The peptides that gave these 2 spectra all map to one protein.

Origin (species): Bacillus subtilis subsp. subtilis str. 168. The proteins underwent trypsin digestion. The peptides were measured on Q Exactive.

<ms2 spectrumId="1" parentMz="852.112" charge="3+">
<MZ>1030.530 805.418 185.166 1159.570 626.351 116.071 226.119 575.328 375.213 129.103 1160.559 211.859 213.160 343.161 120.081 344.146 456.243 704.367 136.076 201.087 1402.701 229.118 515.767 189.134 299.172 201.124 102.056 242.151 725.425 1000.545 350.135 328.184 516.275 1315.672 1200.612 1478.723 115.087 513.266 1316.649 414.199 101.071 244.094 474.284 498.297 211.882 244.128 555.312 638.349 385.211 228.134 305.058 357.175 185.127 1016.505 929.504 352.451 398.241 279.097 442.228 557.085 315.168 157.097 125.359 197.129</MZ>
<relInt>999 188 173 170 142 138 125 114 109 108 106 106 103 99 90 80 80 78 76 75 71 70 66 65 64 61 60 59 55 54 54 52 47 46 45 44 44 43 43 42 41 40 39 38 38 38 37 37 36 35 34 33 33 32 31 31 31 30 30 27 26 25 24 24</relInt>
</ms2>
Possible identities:
- VLDGAVAVLDAQSGVEPQTETVWR[+14.0157] 0.90
Ions assigned: 101.071 [imm Q], 102.056 [imm E], 129.103 [int(GV-CO)], 157.097 [int(GV)], 185.166 [a2], 189.134 [y1], 201.124 [int(TV)], 213.160 [b2], 226.119 [int(PQ)], 228.134 [int(GAV)], 229.118 [int(LD)], 242.151 [int(AVA)], 244.094 [int(DGA)], 244.128 [int(SGV)], 299.172 [int(GAVA)], 328.184 [b3], 343.161 [int(DGAV)], 357.175 [int(LDGA)], 375.213 [y2], 385.211 [b4], 456.243 [b5], 474.284 [y3], 515.767 [y8(2+)], 555.312 [b6], 575.328 [y4], 626.351 [b7], 704.367 [y5], 725.425 [b8], 805.418 [y6], 1030.530 [y8], 1159.570 [y9], 1315.672 [y11], 1402.701 [y12]

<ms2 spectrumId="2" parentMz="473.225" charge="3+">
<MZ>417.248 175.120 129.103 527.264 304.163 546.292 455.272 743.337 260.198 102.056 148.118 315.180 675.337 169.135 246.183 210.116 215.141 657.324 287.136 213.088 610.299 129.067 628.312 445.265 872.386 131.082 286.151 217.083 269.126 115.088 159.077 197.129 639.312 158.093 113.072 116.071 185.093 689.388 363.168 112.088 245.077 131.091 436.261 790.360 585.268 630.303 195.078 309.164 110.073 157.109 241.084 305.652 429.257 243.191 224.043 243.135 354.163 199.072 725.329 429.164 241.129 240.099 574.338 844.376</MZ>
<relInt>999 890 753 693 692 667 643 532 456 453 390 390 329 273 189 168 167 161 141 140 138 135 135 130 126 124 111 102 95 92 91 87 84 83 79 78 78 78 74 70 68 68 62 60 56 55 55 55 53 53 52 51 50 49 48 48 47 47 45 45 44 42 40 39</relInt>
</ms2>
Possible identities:
- GTRPDTN[+0.9840]EEIER 0.99
Ions assigned: 102.056 [imm E], 112.088 [imm R-NH3], 131.082 [a2], 157.109 [y1-H2O], 158.093 [b3(2+)], 159.077 [b2], 175.120 [y1], 185.093 [int(PD-CO)], 199.072 [int(DT-H2O)], 213.088 [int(PD)], 215.141 [int(EI-CO)], 217.083 [int(DT)], 243.135 [int(EI)], 245.077 [int(N[+0.9840]E)], 286.151 [y2-H2O], 287.136 [y2-NH3], 304.163 [y2], 305.652 [b6-H2O(2+)], 315.180 [b3], 363.168 [b7-H2O(2+)], 417.248 [y3], 429.164 [int(PDTN[+0.9840])], 527.264 [b5], 546.292 [y4], 610.299 [b6-H2O], 628.312 [b6], 630.303 [y10(2+)], 657.324 [y5-H2O], 675.337 [y5], 725.329 [b7-H2O], 743.337 [b7], 790.360 [y6], 872.386 [b8]

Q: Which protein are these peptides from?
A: Elongation factor G (fusA, P80868).

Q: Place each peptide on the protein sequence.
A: VLDGAVAVLDAQSGVEPQTETVWR (98-121), GTRPDTNEEIER (289-300).

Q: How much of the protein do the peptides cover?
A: In residues: 36 of 692, or 5%.